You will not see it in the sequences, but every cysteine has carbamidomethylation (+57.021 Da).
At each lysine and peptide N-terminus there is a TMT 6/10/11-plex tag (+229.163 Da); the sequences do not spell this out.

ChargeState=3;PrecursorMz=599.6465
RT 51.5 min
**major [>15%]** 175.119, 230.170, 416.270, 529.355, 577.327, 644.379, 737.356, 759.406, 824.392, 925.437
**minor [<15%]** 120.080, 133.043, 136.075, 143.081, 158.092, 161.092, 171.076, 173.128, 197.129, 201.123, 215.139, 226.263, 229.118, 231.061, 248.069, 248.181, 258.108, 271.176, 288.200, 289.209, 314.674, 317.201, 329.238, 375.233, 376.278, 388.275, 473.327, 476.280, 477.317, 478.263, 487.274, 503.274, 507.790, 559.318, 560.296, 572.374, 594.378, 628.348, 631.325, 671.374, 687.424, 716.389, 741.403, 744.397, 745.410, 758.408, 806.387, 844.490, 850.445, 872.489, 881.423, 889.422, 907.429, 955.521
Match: SVLDDLTSCTTSLR (very strong)
Molecular formula: C71[13C]4H130N19[15N]O28S; Monoisotopic mass: 1795.9189 Da; Explained intensity: 76%; Bond coverage: 13 of 13; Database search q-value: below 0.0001; Taxon: Homo sapiens; Order taken from the database: none
Identified fragments: 175.119 = y1; 288.200 = y2; 375.233 = y3; 476.280 = y4; 577.327 = y5; 737.356 = y6; 824.392 = y7; 925.437 = y8; 317.201 = b1; 416.270 = b2; 529.355 = b3; 644.379 = b4; 759.406 = b5; 872.489 = b6; 158.092 = y1-NH3; 271.176 = y2-NH3; 559.318 = y5-H2O; 560.296 = y5-NH3; 806.387 = y7-H2O; 907.429 = y8-H2O; 741.403 = b5-H2O; 955.521 = b7-H2O; 289.209 = a1; 388.275 = a2; 844.490 = a6; 173.128 = internal SL-CO; 197.129 = internal LT-H2O; 201.123 = internal SL; 215.139 = internal LT; 229.118 = internal LD; 231.061 = internal DD; 248.069 = internal SC; 133.043 = imm(C(cam)); 230.170 = intact tag

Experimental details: Biological source: Homo sapiens. Conditions of this sample: strain: SaOS-2; material: osteosarcoma cells; tmt mix: MST4 overexpression and empty vector control, three replicates each. Digested with trypsin. For these measurements the instrument was Orbitrap Fusion and fragmentation was done by HCD.